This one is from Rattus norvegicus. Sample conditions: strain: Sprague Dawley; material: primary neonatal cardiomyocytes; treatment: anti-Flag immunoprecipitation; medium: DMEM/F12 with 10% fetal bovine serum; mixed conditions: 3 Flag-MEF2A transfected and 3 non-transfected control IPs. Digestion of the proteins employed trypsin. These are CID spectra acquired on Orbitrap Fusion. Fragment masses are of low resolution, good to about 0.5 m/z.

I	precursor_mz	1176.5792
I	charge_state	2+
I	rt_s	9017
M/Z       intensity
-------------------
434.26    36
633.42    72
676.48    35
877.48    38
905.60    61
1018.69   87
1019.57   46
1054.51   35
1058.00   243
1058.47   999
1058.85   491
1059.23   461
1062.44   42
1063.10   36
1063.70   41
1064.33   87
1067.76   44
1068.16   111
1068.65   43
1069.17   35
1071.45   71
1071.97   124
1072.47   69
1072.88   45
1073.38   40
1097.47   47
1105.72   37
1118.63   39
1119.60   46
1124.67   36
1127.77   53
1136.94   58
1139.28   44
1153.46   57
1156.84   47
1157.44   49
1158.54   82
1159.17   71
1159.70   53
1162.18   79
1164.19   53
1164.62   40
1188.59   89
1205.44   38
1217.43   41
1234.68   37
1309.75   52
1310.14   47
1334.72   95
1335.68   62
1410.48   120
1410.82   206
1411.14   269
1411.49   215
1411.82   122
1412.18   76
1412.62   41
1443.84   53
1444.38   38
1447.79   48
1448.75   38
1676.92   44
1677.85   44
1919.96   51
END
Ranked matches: {"[iTRAQ8plex]-ELETQISELQEDLESER": "90%"}
Share of listed intensity explained: 13%
Backbone bonds with an ion: 7 of 16
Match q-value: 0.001
Protein match: Myosin-9 (Myh9, Q62812)
Protein's organism: Rattus norvegicus
Neutral mass: 2351.144 Da
Assignments: 434.26 (b(1)), 633.42 (y(5)), 676.48 (b(3)), 905.60 (b(5)), 1018.69 (b(6)), 1019.57 (b(6) isotope), 1105.72 (b(7)), 1118.63 (y(9)), 1234.68 (b(8)), 1334.72 (y(11)), 1335.68 (y(11) isotope), 1447.79 (y(12)), 1448.75 (y(12) isotope), 1676.92 (y(14)), 1677.85 (y(14) isotope)